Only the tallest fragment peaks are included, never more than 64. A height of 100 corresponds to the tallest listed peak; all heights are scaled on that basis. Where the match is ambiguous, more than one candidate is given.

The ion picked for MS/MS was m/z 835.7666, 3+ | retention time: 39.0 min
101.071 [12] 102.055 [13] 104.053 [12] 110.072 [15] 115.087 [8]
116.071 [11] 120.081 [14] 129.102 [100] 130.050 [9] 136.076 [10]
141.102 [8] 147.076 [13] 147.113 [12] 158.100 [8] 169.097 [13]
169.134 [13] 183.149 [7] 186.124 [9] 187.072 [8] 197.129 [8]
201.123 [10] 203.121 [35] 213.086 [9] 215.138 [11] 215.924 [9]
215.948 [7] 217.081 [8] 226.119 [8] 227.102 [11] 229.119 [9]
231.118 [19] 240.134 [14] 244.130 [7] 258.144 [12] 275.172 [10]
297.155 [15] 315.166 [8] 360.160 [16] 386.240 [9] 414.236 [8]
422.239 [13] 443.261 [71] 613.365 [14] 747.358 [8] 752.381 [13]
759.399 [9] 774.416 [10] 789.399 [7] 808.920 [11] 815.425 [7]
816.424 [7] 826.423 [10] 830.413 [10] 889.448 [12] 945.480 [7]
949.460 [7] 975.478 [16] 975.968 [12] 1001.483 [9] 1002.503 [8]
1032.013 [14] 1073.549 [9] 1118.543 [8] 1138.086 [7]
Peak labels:
147.113 → y_1
275.172 → y_2
443.261 → y_4
774.416 → y_7
889.448 → y_8
1073.549 → y_10
815.425 → y_15^2+
1138.086 → y_20^2+
231.118 → b_2
360.160 → b_3
1118.543 → b_9
752.381 → b_13^2+
808.920 → b_14^2+
975.478 → b_17^2+
1032.013 → b_18^2+
129.102 → y_1-H2O
258.144 → y_2-NH3
203.121 → a_2
297.155 → int(PAQ)
315.166 → int(EKG)
386.240 → int(EKK)
101.071 → imm Q
102.055 → imm E
104.053 → imm M
Interpretation: MVEMEKKLEKGEAIDSMIPAQK, very strong, 99%
Modifications: none
Precursor mass error: +3.6 ppm
Intensity explained: 54%
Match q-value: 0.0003
Protein match: creatine kinase (C7ASM1)

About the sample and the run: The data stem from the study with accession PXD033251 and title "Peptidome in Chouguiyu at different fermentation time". Source species: Siniperca chuatsi. Conditions of this sample: material: fermented fish (Chouguiyu); treatment: spontaneous fermentation; time: 8 days fermentation; extract: peptide extract (0.01 M HCl, ethanol deproteinised). Measurement was carried out with no protease digestion. The instrument was Q Exactive HF, and the fragmentation method was HCD.